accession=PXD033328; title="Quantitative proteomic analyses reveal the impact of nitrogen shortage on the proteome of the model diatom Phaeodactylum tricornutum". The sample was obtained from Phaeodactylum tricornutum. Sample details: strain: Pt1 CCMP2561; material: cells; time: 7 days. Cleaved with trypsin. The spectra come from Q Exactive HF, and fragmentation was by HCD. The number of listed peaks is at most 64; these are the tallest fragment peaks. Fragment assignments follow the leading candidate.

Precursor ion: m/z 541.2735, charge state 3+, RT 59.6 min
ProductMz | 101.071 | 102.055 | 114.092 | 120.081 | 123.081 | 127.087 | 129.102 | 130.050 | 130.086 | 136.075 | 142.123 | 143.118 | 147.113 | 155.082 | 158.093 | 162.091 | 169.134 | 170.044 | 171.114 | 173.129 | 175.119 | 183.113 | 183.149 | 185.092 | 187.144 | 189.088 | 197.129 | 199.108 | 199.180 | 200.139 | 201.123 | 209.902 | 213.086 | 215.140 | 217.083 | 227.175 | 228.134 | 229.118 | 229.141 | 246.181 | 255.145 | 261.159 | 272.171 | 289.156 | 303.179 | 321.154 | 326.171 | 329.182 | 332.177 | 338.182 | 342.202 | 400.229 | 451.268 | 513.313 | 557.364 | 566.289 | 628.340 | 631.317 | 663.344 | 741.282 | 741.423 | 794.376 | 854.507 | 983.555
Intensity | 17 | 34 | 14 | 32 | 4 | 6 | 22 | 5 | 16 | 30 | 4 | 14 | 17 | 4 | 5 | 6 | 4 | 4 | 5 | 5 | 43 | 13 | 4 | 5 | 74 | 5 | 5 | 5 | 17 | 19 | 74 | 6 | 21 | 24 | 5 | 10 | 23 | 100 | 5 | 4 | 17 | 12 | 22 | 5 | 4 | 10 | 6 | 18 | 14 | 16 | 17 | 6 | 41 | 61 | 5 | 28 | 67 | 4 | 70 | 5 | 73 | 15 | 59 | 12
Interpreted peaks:
175.119: y1 +R
338.182: y2 +Y
451.268: y3 +I
566.289: y4 +D
663.344: y5 +P
332.177: y5 2+
215.140: b2 +TI
329.182: b3 +N
158.093: y1-NH3
321.154: y2-NH3
197.129: b2-H2O
187.144: a2
326.171: int PDI
102.055: immonium E
136.075: immonium Y
Putative IDs:
#1 TINLSEATEPDIYR [99%]
Precursor error: -0.5 ppm; Intensity explained: 32%; Bonds covered: 7 of 13; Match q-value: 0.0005; Residues the ladder does not order: T1-I2, L4-E9